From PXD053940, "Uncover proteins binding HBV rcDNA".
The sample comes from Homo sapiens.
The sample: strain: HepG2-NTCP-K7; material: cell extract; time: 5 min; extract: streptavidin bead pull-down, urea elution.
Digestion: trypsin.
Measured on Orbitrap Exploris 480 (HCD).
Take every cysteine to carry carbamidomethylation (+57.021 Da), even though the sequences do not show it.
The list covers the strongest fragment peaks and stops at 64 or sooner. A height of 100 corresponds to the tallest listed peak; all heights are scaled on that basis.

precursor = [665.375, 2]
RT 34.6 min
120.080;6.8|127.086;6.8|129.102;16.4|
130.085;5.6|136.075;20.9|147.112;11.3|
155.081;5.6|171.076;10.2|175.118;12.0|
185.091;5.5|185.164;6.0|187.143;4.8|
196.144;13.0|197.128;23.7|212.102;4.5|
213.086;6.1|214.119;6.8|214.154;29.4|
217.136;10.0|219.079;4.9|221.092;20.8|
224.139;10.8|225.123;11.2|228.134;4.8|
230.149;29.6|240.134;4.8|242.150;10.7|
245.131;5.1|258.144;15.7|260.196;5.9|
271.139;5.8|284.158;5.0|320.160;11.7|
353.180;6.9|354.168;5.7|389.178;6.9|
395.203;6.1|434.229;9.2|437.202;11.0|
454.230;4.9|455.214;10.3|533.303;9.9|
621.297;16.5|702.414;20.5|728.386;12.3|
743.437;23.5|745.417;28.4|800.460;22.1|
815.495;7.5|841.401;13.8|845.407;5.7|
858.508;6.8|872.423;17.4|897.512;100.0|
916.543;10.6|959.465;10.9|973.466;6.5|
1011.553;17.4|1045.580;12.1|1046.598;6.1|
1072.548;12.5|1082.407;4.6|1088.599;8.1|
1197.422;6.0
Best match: QLETLGQEK[Carbamyl]LK - fairly confident
Modifications: carbamylation on K9
Calculated mass: 1328.7300 Da
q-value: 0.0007
Source protein: Keratin, type II cytoskeletal 8 (KRT8, P05787)
Position in protein: 150-160
Order not shown by the fragments: Q1-L2, E3-T4, G6-K9
Interpreted peaks:
mz,ion
129.102,y(1)-H2O
130.085,y(1)-NH3
147.112,y(1)
214.154,a(2)
224.139,b(2)-H2O
225.123,b(2)-NH3
242.150,b(2)
260.196,y(2)
353.180,b(3)-H2O
354.168,b(3)-NH3
454.230,b(4)-H2O
455.214,b(4)-NH3
728.386,y(6)-NH3
745.417,y(6)
858.508,y(7)
1088.599,y(9)